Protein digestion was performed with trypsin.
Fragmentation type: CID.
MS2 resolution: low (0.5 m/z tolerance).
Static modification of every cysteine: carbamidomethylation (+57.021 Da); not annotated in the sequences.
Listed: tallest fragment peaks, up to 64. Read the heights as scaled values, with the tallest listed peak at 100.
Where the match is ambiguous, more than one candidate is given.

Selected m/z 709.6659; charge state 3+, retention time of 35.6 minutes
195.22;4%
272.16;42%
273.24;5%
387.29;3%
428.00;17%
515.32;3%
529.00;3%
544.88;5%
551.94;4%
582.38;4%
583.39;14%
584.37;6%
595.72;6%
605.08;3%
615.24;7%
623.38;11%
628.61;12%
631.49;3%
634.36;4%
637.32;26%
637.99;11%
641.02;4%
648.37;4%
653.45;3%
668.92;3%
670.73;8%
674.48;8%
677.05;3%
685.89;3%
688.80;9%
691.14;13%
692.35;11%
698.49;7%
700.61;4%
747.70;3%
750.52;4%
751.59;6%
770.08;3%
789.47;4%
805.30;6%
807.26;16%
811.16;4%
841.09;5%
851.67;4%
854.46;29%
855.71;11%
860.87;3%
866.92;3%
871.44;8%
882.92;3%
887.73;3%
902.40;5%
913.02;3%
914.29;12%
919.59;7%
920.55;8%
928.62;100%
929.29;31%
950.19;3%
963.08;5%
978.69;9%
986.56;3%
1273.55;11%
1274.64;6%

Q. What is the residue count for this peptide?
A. Peptide length = 18 residues.

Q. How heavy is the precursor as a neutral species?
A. Neutral mass: 2125.976 Da; formula: (m/z − 1.00728) × 3.

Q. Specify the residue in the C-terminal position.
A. Arginine, R.

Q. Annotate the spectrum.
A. 928.62: b16(2+); 272.16: y2; 854.46: y7; 637.32: b11(2+); 428.00: y7(2+); 807.26: b14(2+); 691.14: y11(2+); 914.29: y15(2+); 628.61: b11-18(2+) or y5; 1273.55: b11; 978.69: y16(2+); 1274.64: b11 M+1; 750.52: b13(2+); 387.29: y3; 515.32: y4; 685.89: b12(2+)

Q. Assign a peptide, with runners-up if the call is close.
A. GNEM[Oxidation]ADLLHEFPELQDPR
Match probability: 99%